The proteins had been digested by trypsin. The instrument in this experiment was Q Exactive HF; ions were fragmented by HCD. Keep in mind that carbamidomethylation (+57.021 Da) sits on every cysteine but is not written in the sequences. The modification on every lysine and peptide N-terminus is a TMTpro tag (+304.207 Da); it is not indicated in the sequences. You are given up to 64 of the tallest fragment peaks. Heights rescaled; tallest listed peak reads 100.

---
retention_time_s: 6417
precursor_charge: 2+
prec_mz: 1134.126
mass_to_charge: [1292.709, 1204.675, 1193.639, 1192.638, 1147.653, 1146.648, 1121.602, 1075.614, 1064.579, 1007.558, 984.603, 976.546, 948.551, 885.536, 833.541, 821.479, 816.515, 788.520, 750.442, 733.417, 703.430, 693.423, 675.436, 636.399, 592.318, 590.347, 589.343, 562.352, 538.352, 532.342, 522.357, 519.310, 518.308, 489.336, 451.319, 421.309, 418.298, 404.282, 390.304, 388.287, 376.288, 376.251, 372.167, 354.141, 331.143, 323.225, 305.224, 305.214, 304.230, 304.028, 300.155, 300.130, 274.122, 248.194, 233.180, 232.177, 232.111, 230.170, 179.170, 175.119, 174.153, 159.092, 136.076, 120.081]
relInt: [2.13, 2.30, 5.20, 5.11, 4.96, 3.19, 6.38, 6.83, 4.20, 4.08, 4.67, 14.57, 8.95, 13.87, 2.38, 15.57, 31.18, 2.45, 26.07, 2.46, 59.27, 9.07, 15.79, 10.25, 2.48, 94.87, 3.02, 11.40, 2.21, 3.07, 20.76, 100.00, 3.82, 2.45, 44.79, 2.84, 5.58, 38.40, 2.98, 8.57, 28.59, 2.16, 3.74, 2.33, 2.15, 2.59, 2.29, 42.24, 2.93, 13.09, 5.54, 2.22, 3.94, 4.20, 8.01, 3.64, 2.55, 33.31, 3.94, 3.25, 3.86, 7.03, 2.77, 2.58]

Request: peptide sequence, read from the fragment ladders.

Taking the precursor at m/z 1134.126 with its charge of 2+, we get a neutral mass of 2266.237 Da.

y-ion series, C-terminus onward, starting at 19.018 (water plus a proton):
y1 451.319: +432.301 = K(+304.21)
y2 522.357: +71.038 = A
y3 636.399: +114.042 = N
y4 693.423: +57.024 = G
y5 750.442: +57.019 = G
y6 821.479: +71.037 = A
y7 1007.558: +186.079 = W
y8 1064.579: +57.021 = G
y9 1121.602: +57.023 = G
y10 1192.638: +71.036 = A
End of the y ladder to MH+: 1074.61 = a gap (residues unknown)

Starting from a proton (1.007), the b series reads from the N-terminus:
b1 404.282: +403.275 = V with the terminal +304.21
b2 519.310: +115.028 = D
b3 590.347: +71.037 = A
b4 703.430: +113.083 = L/I
b5 816.515: +113.085 = L/I
b6 976.546: +160.031 = C(+57.02)
b7 1075.614: +99.068 = V
b8 1146.648: +71.034 = A

The spectrum is assigned to VDAILCVAGGWAGGNAK, calculated mass 2266.239 Da. Note that the steps do not separate L from I.

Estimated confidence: 99%
Annotation: y1 451.32, y2 522.36, y3 636.40, y4 693.42, y5 750.44, y6 821.48, y7 1007.56, y8 1064.58, y9 1121.60, y10 1192.64, b1 404.28, b2 519.31, b3 590.35, b4 703.43, b5 816.52, b6 976.55, b7 1075.61, b8 1146.65, y5-NH3 733.42, a1 376.29, a3 562.35, a4 675.44, a5 788.52, a6 948.55, int(LC) 274.12, int(AGGN) 300.13, int(DAI) 300.16, int(CVA) 331.14, int(AGGW) 372.17, imm. W 159.09, tag ion 305.21, y10 isotope 1193.64